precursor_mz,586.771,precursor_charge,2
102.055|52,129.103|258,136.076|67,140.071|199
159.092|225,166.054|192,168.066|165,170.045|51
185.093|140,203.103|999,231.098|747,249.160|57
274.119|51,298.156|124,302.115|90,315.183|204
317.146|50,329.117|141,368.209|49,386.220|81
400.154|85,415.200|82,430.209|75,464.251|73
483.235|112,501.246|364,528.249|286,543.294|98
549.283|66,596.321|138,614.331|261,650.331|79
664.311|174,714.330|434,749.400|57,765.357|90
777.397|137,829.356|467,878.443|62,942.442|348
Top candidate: TEIDWKAYM(ox) - 99%
Modified residues: oxidation on M9
Calculated monoisotopic mass: 1171.5220 Da
Intensity explained: 73%
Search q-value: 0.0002
Protein: Dol-P-Man:Man(5)GlcNAc(2)-PP-Dol alpha-1,3-mannosyltransferase (ALG3, Q92685)
Taxon: Homo sapiens
Labelled peaks: y1 +M(ox) = 166.054; y2 +Y = 329.117; y3 +A = 400.154; y4 +K = 528.249; y5 +W = 714.330; y6 +D = 829.356; y7 +I = 942.442; b2 +TE = 231.098; y4-CH4SO = 464.251; y5-CH4SO = 650.331; y6-CH4SO = 765.357; y7-CH4SO = 878.443; a2 = 203.103; internal DW-CO = 274.119; internal DW = 302.115; internal WK = 315.183; internal WKA = 386.220; internal IDW = 415.200; internal DWK = 430.209; internal DWKA = 501.246; internal IDWK = 543.294; internal WKAY = 549.283; imm(E) = 102.055; imm(Y) = 136.076; imm(W) = 159.092

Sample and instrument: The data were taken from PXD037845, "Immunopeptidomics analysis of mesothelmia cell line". organism=Homo sapiens. Prep note: protease digestion skipped. Instrument = Orbitrap Fusion.